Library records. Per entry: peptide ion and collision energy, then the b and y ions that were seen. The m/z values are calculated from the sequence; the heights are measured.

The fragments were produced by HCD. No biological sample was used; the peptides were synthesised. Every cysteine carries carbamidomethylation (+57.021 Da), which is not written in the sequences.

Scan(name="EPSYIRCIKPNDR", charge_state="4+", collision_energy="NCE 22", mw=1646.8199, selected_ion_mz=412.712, mz=[175.119,251.124,315.172,353.522,371.714,383.202,391.217,445.571,451.729,474.582,501.242,506.933,586.322,629.337,667.854,711.370], I=[4,2,1,14,1,1,74,35,3,100,10,4,1,3,1,1], assignment=["y1","y4^2","y5^2","y8^3","y6^2","b9^3","y9^3","y10^3","y7^2","y11^3","y4","y12^3","y9^2","y5","y10^2","y11^2"])

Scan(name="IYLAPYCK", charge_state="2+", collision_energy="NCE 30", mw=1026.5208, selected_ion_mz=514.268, mz=[147.113,277.155,284.133,307.143,390.239,461.276,470.207,567.260,638.297,751.381,914.444], I=[14,60,4,42,13,1,9,100,46,53,17], assignment=["y1","b2","y4^2","y2","b3","b4","y3","y4","y5","y6","y7"])

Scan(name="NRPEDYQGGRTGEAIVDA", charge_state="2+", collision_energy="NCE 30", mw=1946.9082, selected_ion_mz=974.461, mz=[205.082,271.151,304.150,497.247,587.273,612.274,637.797,730.829,766.348,822.890,839.389,872.424,903.396,929.938,1045.527,1173.586,1336.649,1451.676,1677.771], I=[3,23,2,9,6,64,2,16,4,5,2,6,3,100,3,3,31,3,8], assignment=["y2","b2","y3","b4","b10^2","b5","b11^2","b13^2","b14^2","b15^2","y16^2","b16^2","b7","b17^2","y11","y12","y13","y14","y16"])

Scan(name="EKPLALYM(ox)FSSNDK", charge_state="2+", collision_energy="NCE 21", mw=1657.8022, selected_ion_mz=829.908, mz=[147.113,258.145,262.140,355.198,376.183,463.215,468.282,539.319,550.247,652.403,697.315,701.340,756.856,765.387,815.466,844.351,962.502,1007.414,1109.570,1120.498,1191.535,1196.602,1304.619,1397.677,1401.672,1512.704], I=[6,6,2,1,1,5,6,8,4,7,5,100,3,9,2,7,2,16,2,15,12,2,2,1,50,2], assignment=["y1","b2","y2","b3","y3","y4","b4","b5","y5","b6","y6","y12^2","b13^2","y13^2","b7","y7","b8","y8","b9","y9","y10","b10","y11","b12","y12","b13"])

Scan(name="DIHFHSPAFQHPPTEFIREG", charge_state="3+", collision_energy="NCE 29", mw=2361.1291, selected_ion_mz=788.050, mz=[229.118,361.183,366.177,453.217,474.743,513.246,523.269,526.751,590.780,591.799,621.336,650.305,659.310,729.362,737.337,750.378,813.407,851.426,856.923,905.426,925.453,948.479,998.987,1045.531,1052.495,1180.553,1182.590,1317.612], I=[3,3,46,5,10,15,100,3,8,12,6,14,14,2,11,11,19,7,21,3,27,28,16,73,5,15,7,6], assignment=["b2","y3","b3","b8^2","y8^2","b4","y9^2","b9^2","b10^2","y10^2","y5","b5","b11^2","y12^2","b6","y6","y14^2","y7","y15^2","b8","y16^2","y8","y17^2","y9","b9","b10","y10","b11"])

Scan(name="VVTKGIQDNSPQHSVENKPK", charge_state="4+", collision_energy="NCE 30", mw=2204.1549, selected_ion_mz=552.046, mz=[147.113,199.144,244.166,372.261,388.544,469.756,582.312,593.299,625.828,635.997,669.680,682.849,702.703,740.363,801.446,804.392,889.445,938.505], I=[11,18,13,3,2,6,18,3,12,7,100,10,43,17,6,8,24,3], assignment=["y1","b2","y2","y3","y10^3","y8^2","y10^2","y16^3","y11^2","y17^3","y18^3","y12^2","y19^3","y13^2","y7","y14^2","y16^2","y8"])

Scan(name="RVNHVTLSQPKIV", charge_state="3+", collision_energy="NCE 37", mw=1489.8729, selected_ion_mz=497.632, mz=[118.086,231.170,254.143,256.177,303.677,336.208,354.201,359.265,370.220,410.743,443.274,454.259,456.318,507.279,518.288,566.815,584.377,606.347,671.409,707.395,784.493,820.479,885.540,907.511,1035.569], I=[2,11,45,2,23,2,42,4,35,16,1,20,23,100,7,1,1,12,2,6,2,4,4,5,8], assignment=["y1","y2","b4^2","b2","b5^2","y6^2","b6^2","y3","b3","b7^2","y8^2","b8^2","y4","b4","b9^2","b10^2","y5","b5","y6","b6","y7","b7","y8","b8","b9"])

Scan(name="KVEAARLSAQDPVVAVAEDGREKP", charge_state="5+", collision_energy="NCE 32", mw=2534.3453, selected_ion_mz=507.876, mz=[116.071,187.108,228.171,293.669,351.182,357.213,390.547,390.875,415.704,422.898,428.250,428.256,451.222,456.249,463.775,500.757,527.804,536.275,537.278,585.317,585.809,633.844,635.344,683.378,683.870,701.358,732.912,830.400,901.437,1000.506,1054.558,1169.627,1170.611], I=[29,2,3,2,1,5,2,3,3,4,5,5,18,5,11,21,21,26,9,100,88,24,3,18,16,8,2,9,18,4,3,2,2], assignment=["y1","y3^2","b2","y5^2","y6^2","b3","b11^3","y11^3","y7^2","b12^3","b4","b8^2","y8^2","y13^3","b9^2","y9^2","b10^2","y10^2","y15^3","b11^2","y11^2","b12^2","y12^2","b13^2","y13^2","y6","b14^2","y7","y8","y9","y20^2","b11","y11"])

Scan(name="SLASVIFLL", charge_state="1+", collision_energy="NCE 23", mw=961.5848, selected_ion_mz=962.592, mz=[201.123,245.186,272.160,359.193,392.254,458.261,505.338,571.345,604.407,691.439,718.413,831.497], I=[2,8,6,9,6,71,21,93,5,4,100,76], assignment=["b2","y2","b3","b4","y3","b5","y4","b6","y5","y6","b7","b8"])

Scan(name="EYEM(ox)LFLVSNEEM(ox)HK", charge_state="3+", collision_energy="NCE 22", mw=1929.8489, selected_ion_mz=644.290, mz=[147.113,293.113,402.171,445.687,495.221,551.763,625.298,681.840,755.357,819.879,890.367], I=[3,3,3,29,24,40,100,67,55,55,14], assignment=["y1","b2","y6^2","y7^2","y8^2","y9^2","y10^2","y11^2","y12^2","y13^2","y7"])

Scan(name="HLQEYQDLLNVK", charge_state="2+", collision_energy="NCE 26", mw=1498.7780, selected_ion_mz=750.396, mz=[147.113,246.181,251.150,360.224,379.209,400.190,457.704,473.308,508.251,514.246,570.788,586.392,625.325,627.809,671.315,677.344,681.867,701.419,799.373,829.478,914.400,992.541,1027.484,1121.584,1140.568,1249.642,1254.611,1353.680,1362.726], I=[13,13,100,21,10,1,6,9,12,12,11,23,1,5,7,15,8,7,8,8,27,17,23,26,21,74,18,11,21], assignment=["y1","y2","b2","y3","b3","b6^2","b7^2","y4","b4","b8^2","b9^2","y5","y10^2","b10^2","b5","b11^2","y11^2","y6","b6","y7","b7","y8","b8","y9","b9","y10","b10","b11","y11"])

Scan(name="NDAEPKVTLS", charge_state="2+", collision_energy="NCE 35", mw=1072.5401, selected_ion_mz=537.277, mz=[106.050,219.134,230.077,301.114,320.182,322.703,328.156,419.250,430.157,527.210,547.345,644.398,655.305,754.373,773.440,844.477,855.421,959.504,968.505], I=[14,14,100,55,1,2,1,3,9,1,5,49,1,5,3,5,10,1,1], assignment=["y1","y2","b2","b3","y3","y6^2","b6^2","y4","b4","b5","y5","y6","b6","b7","y7","y8","b8","y9","b9"])

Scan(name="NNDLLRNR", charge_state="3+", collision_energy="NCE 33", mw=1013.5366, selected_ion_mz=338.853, mz=[175.119,223.135,229.093,279.677,289.162,336.219,393.733,445.263,450.754,558.347], I=[35,34,1,100,19,54,18,1,11,1], assignment=["y1","y3^2","b2","y4^2","y2","y5^2","y6^2","y3","y7^2","y4"])